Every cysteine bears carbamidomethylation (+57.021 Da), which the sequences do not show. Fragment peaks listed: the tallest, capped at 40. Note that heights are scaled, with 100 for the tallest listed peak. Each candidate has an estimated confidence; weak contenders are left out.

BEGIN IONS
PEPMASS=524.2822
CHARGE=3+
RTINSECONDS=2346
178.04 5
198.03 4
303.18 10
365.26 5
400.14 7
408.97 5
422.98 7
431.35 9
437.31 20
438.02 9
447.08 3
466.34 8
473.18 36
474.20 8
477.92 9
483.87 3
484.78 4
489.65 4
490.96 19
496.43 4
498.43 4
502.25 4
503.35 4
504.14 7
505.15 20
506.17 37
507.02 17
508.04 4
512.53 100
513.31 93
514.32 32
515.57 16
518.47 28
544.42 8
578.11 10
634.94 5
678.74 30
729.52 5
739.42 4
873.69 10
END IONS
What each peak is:
303.18 → y3 or b3
365.26 → y7^2+
408.97 → y8^2+
431.35 → y4
437.31 → y9^2+
473.18 → y10^2+
512.53 → y11-H2O^2+
518.47 → precursor-H2O^3+
544.42 → y5
578.11 → y12^2+
678.74 → y14^2+
729.52 → y7
Interpretation: QSSNLPAGSGQLKAGR - 99%
Formula: C64H111N23O23
Monoisotopic mass: 1569.8223 Da
Precursor error: +1.6 ppm
Explained intensity: 43%
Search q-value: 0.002
Measured neutral mass: 1569.825 Da

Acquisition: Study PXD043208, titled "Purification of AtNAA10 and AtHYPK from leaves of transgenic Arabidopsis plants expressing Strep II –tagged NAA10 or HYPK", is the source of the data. The sample originates from Arabidopsis thaliana. The sample: material: leaf; time: 6 weeks after germination; medium: soil, short-day; extract: Strep-Tactin XT affinity pull-down eluate. Proteolysis: trypsin. The instrument in this experiment was Q Exactive HF; ions were fragmented by CID. MS2 resolution: low (0.5 m/z tolerance).